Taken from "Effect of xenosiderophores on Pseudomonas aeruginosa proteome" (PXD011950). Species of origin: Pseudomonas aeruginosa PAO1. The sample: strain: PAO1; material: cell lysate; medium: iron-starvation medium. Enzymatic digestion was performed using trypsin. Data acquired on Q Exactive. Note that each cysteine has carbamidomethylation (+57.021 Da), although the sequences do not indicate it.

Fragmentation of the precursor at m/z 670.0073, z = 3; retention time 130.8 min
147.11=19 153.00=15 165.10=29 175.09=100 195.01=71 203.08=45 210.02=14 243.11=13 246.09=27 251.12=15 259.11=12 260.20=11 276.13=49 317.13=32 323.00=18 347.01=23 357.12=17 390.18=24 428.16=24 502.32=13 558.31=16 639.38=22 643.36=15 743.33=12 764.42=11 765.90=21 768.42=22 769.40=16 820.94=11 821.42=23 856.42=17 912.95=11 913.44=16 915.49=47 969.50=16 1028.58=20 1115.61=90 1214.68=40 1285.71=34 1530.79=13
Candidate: AMFQNMAVSLFEHELIK (confident)
Theoretical neutral mass: 2006.9958 Da
Mass error: +2.1 ppm
Matched intensity: 67%
Cleavages seen: 12 of 16
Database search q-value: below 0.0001
Precursor neutral mass: 2007.000 Da
Residues whose order the peaks leave open: A1-M2, F3-Q4, N5-M6, E14-L15
Assigned peaks:
y1	147.11
a2	175.09
b2	203.08
int QN	243.11
int NM	246.09
y2	260.20
int FQ	276.13
int NMA	317.13
int FQN	390.18
y4	502.32
y9(2+)	558.31
y5	639.38
y11(2+)	643.36
y13(2+)	765.90
y6	768.42
y14-17(2+)	821.42
y7	915.49
y8	1028.58
y9	1115.61
y10	1214.68
y11	1285.71
y13	1530.79